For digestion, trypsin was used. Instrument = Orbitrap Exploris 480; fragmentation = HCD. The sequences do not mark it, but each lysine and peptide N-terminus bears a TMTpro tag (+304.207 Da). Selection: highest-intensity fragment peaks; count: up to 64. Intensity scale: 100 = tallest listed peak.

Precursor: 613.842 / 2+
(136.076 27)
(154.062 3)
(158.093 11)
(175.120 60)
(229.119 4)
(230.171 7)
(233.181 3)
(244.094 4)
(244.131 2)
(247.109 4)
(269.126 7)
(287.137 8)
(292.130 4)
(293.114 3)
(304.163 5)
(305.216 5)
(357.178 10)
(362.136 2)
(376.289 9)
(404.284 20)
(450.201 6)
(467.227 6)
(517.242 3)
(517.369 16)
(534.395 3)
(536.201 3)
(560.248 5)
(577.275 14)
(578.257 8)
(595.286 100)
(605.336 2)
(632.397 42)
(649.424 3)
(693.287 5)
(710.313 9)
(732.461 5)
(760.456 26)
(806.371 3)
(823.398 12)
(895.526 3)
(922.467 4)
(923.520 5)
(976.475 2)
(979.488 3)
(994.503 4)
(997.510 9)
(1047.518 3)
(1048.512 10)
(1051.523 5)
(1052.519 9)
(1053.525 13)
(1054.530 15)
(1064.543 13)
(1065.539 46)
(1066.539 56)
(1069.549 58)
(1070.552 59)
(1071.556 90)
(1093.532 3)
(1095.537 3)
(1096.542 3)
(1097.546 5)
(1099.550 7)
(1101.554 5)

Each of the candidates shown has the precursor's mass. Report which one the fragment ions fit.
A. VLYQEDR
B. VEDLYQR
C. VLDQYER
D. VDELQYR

It's C: VLDQYER. Matched ions (b and y): 5 for A, 3 for B, 11 for C and 3 for D.

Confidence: very high
Annotated peaks:
| m/z | ion |
|---|---|
| 136.076 | immonium Y |
| 158.093 | y1-NH3 |
| 175.120 | y1 |
| 229.119 | int LD |
| 244.094 | int DQ |
| 287.137 | y2-NH3 |
| 292.130 | int QY |
| 293.114 | int YE |
| 304.163 | y2 |
| 305.216 | whole tag |
| 357.178 | int LDQ |
| 376.289 | a1 |
| 404.284 | b1 |
| 450.201 | y3-NH3 |
| 467.227 | y3 |
| 517.369 | b2 |
| 536.201 | int DQYE |
| 577.275 | y4-H2O |
| 578.257 | y4-NH3 |
| 595.286 | y4 |
| 632.397 | b3 |
| 693.287 | y5-NH3 |
| 710.313 | y5 |
| 732.461 | a4 |
| 760.456 | b4 |
| 806.371 | y6-NH3 |
| 823.398 | y6 |
| 895.526 | a5 |
| 923.520 | b5 |